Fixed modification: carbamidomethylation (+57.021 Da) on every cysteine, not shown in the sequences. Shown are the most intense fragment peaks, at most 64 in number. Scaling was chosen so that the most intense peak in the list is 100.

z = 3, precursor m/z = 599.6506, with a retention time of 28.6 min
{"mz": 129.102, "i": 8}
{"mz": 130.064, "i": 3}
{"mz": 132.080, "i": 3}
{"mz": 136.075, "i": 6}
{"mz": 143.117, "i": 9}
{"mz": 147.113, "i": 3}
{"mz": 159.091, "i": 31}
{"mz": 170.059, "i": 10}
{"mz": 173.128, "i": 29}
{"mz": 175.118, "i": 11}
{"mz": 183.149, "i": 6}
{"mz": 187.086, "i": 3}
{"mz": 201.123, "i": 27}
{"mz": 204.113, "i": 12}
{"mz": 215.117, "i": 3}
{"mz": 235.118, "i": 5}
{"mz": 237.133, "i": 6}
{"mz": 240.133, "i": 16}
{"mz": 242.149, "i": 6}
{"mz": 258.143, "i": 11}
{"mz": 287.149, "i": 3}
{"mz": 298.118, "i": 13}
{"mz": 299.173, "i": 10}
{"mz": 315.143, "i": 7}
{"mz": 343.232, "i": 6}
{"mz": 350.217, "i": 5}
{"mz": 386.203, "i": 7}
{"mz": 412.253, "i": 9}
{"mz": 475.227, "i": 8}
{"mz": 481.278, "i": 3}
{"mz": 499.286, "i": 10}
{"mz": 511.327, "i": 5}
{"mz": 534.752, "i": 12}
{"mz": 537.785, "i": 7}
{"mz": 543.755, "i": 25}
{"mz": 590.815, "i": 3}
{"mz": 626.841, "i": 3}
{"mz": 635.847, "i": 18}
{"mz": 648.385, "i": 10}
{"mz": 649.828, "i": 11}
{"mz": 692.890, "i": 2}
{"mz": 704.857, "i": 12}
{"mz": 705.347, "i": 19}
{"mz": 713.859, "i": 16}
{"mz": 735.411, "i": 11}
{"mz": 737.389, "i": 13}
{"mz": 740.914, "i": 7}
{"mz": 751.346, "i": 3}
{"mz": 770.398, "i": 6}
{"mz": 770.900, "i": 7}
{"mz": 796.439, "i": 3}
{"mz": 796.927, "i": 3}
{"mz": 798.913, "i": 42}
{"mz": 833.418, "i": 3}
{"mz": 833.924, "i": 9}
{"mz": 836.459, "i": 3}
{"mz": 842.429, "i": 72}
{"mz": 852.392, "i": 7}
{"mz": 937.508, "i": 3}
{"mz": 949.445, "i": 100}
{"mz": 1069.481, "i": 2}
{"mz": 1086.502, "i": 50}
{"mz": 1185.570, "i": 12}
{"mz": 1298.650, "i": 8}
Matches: {"ISGLQLVHPTNQNYGR": "99%"}
Calculated monoisotopic mass: 1795.9329 Da | Mass error: -1.6 ppm | Share of listed intensity explained: 75% | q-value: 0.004 | Observed mass: 1795.930 Da | Specificity: one end was not made by the enzyme | Order not fixed by the main ion series: N11-G15
Peak labels:
136.075 Imm-Y
173.128 a2
175.118 y1
201.123 b2
235.118 internal HP
237.133 internal VH
240.133 b3-H2O
242.149 internal LQ
258.143 b3
299.173 internal GLQ
350.217 internal LVH
386.203 internal SGLQ
412.253 internal GLQL
475.227 y8++
481.278 b5-H2O
499.286 b5
534.752 y9-H2O++
543.755 y9++
635.847 b12-H2O++
649.828 y11++
704.857 y12-H2O++
705.347 y12-NH3++
713.859 y12++
751.346 y6
770.398 y13++
770.900 y13++ iso1
798.913 y14++
833.418 y15-H2O++
842.429 y15++
852.392 y7
949.445 y8
1069.481 y9-NH3
1086.502 y9
1185.570 y10
1298.650 y11

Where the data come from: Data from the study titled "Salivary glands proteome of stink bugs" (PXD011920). Sample details: material: salivary glands (mature females); extract: soluble protein, trypsin digest. The protease used was trypsin. Mass spectrometer: Q Exactive Plus.